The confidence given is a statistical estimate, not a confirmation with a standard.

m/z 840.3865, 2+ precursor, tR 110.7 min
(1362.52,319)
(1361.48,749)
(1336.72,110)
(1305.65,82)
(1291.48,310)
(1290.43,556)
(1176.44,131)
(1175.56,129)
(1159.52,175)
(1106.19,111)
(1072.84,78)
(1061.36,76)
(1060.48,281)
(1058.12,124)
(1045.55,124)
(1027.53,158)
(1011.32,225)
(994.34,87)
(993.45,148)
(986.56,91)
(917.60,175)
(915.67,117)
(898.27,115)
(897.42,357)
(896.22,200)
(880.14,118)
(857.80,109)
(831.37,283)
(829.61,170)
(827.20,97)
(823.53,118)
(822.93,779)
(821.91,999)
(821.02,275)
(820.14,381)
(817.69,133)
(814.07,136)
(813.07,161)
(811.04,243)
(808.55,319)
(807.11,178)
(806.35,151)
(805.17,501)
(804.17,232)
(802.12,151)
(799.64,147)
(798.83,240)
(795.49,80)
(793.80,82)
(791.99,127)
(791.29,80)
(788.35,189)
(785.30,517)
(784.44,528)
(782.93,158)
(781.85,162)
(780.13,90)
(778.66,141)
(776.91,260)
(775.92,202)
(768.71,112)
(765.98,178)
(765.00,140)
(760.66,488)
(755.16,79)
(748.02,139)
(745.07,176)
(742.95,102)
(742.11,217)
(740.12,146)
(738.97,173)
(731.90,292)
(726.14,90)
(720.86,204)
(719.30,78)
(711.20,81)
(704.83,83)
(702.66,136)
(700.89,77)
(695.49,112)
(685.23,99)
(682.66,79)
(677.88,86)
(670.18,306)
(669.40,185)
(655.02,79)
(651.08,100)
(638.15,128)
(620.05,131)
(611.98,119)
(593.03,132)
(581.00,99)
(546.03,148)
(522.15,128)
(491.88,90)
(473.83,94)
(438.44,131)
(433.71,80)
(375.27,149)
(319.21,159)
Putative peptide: NGFADDYIDFFSLR - confident, 99%
Chemical formula: C78H106N18O24; Theoretical neutral mass: 1678.7627 Da; Mass error: -2.6 ppm; Protein: Uncharacterized protein (PIBRA_LOCUS9465, A0A9P0TQM9); Protein positions: 126-139; Cleavage: one end was not made by the enzyme; Residues whose order the peaks leave open: N1-F3, S12-R14
Peak annotations: 319.21 is b3, 375.27 is y3, 522.15 is y4, 620.05 is b6, 669.40 is y5, 784.44 is y6, 831.37 is precursor-H2O²⁺, 896.22 is b8, 897.42 is y7, 898.27 is y7 13C, 1011.32 is b9, 1060.48 is y8, 1061.36 is y8 13C, 1175.56 is y9, 1290.43 is y10, 1291.48 is y10 13C, 1305.65 is b11, 1361.48 is y11, 1362.52 is y11 13C

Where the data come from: Organism(s): Pieris rapae rapae. Sample conditions: health: wild-caught adult male. Digestion: trypsin. MS/MS on Orbitrap Fusion Lumos, fragmentation by CID. Fragment masses are of low resolution, good to about 0.5 m/z.